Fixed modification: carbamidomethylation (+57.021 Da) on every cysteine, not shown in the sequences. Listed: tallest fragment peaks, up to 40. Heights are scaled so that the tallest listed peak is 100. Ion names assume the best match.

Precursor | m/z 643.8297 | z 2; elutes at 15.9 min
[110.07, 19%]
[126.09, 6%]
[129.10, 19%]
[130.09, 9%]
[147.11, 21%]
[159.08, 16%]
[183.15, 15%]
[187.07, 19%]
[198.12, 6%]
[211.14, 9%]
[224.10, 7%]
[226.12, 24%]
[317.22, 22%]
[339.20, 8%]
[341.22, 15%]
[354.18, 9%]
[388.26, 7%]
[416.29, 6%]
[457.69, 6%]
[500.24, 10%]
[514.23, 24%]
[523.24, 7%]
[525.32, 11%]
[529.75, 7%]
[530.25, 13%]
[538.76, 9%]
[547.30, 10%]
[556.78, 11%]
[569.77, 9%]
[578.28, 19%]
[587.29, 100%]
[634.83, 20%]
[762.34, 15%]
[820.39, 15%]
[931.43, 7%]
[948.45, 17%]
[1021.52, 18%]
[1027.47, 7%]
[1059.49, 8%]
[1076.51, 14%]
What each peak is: 147.11: y1, 317.22: y3, 388.26: y4, 525.32: y5, 820.39: y8, 948.45: y9, 1076.51: y10, 538.76: y10++, 587.29: y11++, 211.14: b2, 339.20: b3, 762.34: b7, 1027.47: b10, 514.23: b10++, 129.10: y1-H2O, 130.09: y1-NH3, 931.43: y9-NH3, 1059.49: y10-NH3, 529.75: y10-H2O++, 530.25: y10-NH3++, 578.28: y11-H2O++, 183.15: a2, 634.83: parent-H2O++, 159.08: internal TG, 198.12: internal PQ-CO, 226.12: internal PQ, 354.18: internal PQQ, 110.07: imm H
Assignment: LPQQTGDHAGIK + a sodium ion in place of a proton (+21.982 Da) (site open), 90%
Protein: Stimulator of interferon genes protein (STING1, Q86WV6)
Protein positions: 225-236
Protein's organism: Homo sapiens
Observed mass: 1285.645 Da

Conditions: Source organism: Homo sapiens. Peptides were generated by digestion with trypsin. Instrument: Q Exactive, HCD.